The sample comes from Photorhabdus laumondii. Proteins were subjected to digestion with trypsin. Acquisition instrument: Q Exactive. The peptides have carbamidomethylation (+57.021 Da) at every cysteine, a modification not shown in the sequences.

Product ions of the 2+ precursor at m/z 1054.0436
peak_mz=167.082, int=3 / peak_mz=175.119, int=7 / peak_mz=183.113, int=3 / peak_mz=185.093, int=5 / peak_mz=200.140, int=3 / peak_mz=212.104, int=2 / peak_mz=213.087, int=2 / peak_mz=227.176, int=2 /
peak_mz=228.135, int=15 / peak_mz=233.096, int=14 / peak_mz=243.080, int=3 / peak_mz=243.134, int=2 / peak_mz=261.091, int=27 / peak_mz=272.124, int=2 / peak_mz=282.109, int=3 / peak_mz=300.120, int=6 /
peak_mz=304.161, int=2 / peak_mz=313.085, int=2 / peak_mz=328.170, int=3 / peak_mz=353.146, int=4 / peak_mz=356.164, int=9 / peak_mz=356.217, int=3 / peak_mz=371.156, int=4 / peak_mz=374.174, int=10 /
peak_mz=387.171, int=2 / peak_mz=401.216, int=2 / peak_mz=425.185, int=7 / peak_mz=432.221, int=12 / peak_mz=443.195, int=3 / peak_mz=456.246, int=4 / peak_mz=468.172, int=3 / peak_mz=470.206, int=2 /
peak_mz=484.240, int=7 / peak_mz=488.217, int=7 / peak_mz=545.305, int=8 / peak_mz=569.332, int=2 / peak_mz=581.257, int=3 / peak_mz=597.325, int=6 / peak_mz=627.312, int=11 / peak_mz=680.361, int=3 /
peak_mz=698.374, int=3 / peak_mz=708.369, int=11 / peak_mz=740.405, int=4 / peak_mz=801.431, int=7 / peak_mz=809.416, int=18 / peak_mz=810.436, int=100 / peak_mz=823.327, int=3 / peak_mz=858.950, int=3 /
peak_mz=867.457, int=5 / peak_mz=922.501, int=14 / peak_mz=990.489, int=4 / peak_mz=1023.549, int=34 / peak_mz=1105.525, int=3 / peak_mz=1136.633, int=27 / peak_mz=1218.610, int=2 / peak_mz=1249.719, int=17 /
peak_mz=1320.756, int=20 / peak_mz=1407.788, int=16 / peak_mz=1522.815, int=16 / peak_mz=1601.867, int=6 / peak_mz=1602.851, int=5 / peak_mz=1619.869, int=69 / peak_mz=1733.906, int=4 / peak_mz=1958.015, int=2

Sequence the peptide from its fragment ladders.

The precursor, m/z 1054.0436 with charge state 2+, has neutral mass 2106.073 Da.

y ladder (C-terminus first), start = water + proton (19.018):
y1 175.119: +156.101 = R
y2 304.161: +129.042 = E
y? 432.221: +128.060 = possibly Q, or A + G (order not shown)
y? 545.305: +113.084 = L/I
y? 708.369: +163.064 = Y
y? 809.416: +101.047 = T
y? 922.501: +113.085 = L/I
y? 1023.549: +101.048 = T
y? 1136.633: +113.084 = L/I
y? 1249.719: +113.086 = L/I
y? 1320.756: +71.037 = A
y? 1407.788: +87.032 = S
y? 1522.815: +115.027 = perhaps D
y? 1619.869: +97.054 = P
y? 1733.906: +114.037 = N
From the final y ion to the full peptide (MH+): 373.17 = a stretch that the mass alone does not identify

b series read N-terminus first; origin at a proton (1.007):
b2 261.091: +260.084 = possibly E + M (order not shown)
b3 374.174: +113.083 = L/I
b4 488.217: +114.043 = N

The steps fix [260.084]LNP[115.027]SALLTLTYL[128.060]ER, where a mass stands for residues that they leave open. L stands for leucine or isoleucine, which have the same mass.

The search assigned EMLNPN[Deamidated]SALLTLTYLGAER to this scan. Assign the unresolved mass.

260.084 Da is EM, whose residues add up to 260.083.
115.027 Da is N[Deamidated], whose residues add up to 115.027.
128.060 Da is GA, whose residues add up to 128.059.
Peptide mass: 2106.067 Da (calculated).

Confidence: 0.99
Ion assignments: 810.44 -> y(15)++; 1619.87 -> y(15)+; 1023.55 -> y(9)+; 261.09 -> b(2)+; 1136.63 -> y(10)+; 1320.76 -> y(12)+; 809.42 -> y(7)+; 1249.72 -> y(11)+; 1522.82 -> y(14)+; 1407.79 -> y(13)+; 228.14 -> int. LN; 233.10 -> a(2)+; 922.50 -> y(8)+; 432.22 -> y(4)+; 708.37 -> y(6)+; 374.17 -> b(3)+; 356.16 -> b(3)-H2O+; 545.31 -> y(5)+; 175.12 -> y(1)+; 484.24 -> int. PN[Deamidated]SAL; 801.43 -> y(15)-H2O++; 488.22 -> b(4)+; 300.12 -> int. PN[Deamidated]S; 597.33 -> int. PN[Deamidated]SALL; 1601.87 -> y(15)-H2O+; 867.46 -> y(16)++; 185.09 -> int. PN[Deamidated]-CO; 1602.85 -> y(15)-NH3+; 1733.91 -> y(16)+; 371.16 -> int. PN[Deamidated]SA; 243.08 -> b(2)-H2O+; 200.14 -> int. LN-CO; 282.11 -> int. PN[Deamidated]S-H2O; 858.95 -> y(16)-NH3++; 470.21 -> b(4)-H2O+; 304.16 -> y(2)+; 227.18 -> int. LL; 213.09 -> int. PN[Deamidated]; 212.10 -> int. NP